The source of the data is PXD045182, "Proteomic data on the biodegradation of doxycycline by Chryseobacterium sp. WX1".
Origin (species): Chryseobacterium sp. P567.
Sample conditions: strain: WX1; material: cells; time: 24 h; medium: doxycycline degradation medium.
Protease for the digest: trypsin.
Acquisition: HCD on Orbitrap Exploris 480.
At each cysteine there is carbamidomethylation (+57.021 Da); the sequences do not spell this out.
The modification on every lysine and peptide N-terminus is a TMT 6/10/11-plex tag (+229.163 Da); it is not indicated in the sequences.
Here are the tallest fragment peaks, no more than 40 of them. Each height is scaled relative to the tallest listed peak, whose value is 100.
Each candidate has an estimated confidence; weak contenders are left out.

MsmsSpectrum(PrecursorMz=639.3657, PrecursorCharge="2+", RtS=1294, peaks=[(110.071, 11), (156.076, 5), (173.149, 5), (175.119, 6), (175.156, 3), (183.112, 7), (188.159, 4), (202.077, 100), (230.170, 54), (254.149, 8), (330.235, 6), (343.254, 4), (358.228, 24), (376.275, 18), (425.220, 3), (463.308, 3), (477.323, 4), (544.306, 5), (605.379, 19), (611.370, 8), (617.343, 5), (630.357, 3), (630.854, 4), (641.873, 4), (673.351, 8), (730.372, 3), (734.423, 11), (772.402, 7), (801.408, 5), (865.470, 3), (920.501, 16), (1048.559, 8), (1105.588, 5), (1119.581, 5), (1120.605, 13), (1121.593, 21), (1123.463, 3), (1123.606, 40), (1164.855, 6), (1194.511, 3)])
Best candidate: QWEGATK
Posterior probability: 99%
Mods: only the fixed ones; Elemental formula: C52[13C]8H94N12[15N]2O16; Calculated mass: 1276.7181 Da; Matched intensity: 38%; Bond coverage: 6 of 6; Specificity: one end was not made by the enzyme; Order not fixed by the main ion series: none
Annotated peaks:
* 230.170 = intact tag
* 330.235 = a1
* 358.228 = b1
* 376.275 = y1
* 477.323 = y2
* 544.306 = b2
* 605.379 = y4
* 630.357 = precursor-H2O++
* 630.854 = precursor-NH3++
* 673.351 = b3
* 730.372 = b4
* 734.423 = y5
* 801.408 = b5
* 920.501 = y6